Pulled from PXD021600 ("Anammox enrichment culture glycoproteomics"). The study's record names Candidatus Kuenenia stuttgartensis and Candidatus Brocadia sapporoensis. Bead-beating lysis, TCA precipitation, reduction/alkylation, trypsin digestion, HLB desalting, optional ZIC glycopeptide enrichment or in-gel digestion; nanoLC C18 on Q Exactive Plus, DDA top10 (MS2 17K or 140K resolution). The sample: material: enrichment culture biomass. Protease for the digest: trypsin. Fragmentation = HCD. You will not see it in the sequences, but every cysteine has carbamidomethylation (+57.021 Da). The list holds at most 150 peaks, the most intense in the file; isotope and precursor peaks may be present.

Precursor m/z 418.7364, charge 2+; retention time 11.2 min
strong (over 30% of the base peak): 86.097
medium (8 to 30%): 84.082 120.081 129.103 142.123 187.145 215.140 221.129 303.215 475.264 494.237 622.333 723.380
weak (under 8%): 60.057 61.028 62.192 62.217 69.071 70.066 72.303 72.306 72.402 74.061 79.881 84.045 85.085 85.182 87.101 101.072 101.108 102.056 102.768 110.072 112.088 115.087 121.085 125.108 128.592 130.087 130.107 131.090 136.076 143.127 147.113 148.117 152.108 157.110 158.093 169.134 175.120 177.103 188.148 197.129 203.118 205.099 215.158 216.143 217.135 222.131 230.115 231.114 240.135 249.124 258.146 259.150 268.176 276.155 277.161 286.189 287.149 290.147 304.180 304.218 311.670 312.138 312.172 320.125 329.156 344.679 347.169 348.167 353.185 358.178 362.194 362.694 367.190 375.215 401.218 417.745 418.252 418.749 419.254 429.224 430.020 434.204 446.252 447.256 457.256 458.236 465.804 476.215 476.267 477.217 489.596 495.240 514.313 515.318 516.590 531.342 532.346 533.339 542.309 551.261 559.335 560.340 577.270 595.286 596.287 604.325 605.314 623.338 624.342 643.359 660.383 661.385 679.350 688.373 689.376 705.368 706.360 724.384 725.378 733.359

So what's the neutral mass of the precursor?
Multiplying (m/z − 1.00728) by 2 gives a neutral mass of 835.458 Da.

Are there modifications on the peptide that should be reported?
Negative.

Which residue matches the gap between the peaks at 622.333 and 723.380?
It works out to 101.047, which fits threonine (T) (residue mass 101.048).

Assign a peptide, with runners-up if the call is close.
  ITFGDRK [very likely]

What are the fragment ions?
imm T: 74.061
imm K-NH3: 84.082
imm K-NH3 isotope: 85.085
imm L/I: 86.097
imm L/I isotope: 87.101
imm K: 101.108
imm R-NH3: 112.088
imm F: 120.081
imm F isotope: 121.085
y1-H2O+: 129.103
y1-NH3+: 130.087
y1-H2O+ isotope: 130.107
y1-NH3+ isotope: 131.090
y1+: 147.113
y1+ isotope: 148.117
int. FG-CO: 177.103
a2+: 187.145
a2+ isotope: 188.148
b2-H2O+: 197.129
int. FG: 205.099
b2+: 215.140
b2+ isotope: 216.143
int. TF-CO: 221.129
int. TF-CO isotope: 222.131
int. TF-H2O: 231.114
int. TF: 249.124
y2-NH3+: 286.189
y2+: 303.215
y2+ isotope: 304.218
y5++: 311.670
y5++ isotope: 312.172
int. FGD: 320.125
int. GDR: 329.156
y6-H2O++: 353.185
y6++: 362.194
y6++ isotope: 362.694
b4-H2O+: 401.218
y4-H2O+: 457.256
y4-NH3+: 458.236
y4+: 475.264
y4+ isotope: 476.267
y5-H2O+: 604.325
y5+: 622.333
y5+ isotope: 623.338
y5+ 2nd isotope: 624.342
y6-H2O+: 705.368
y6-NH3+: 706.360
y6+: 723.380
y6+ isotope: 724.384

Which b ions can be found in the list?
b2.

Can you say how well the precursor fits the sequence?
Taking 418.7349 as the calculated m/z, the error equals +3.6 ppm.

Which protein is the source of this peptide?
Hydrazine synthase subunit alpha (kuste2861, Q1Q0T2, Kuenenia stuttgartiensis), residues 318 to 324; the same sequence is also encoded elsewhere (other genes: 1).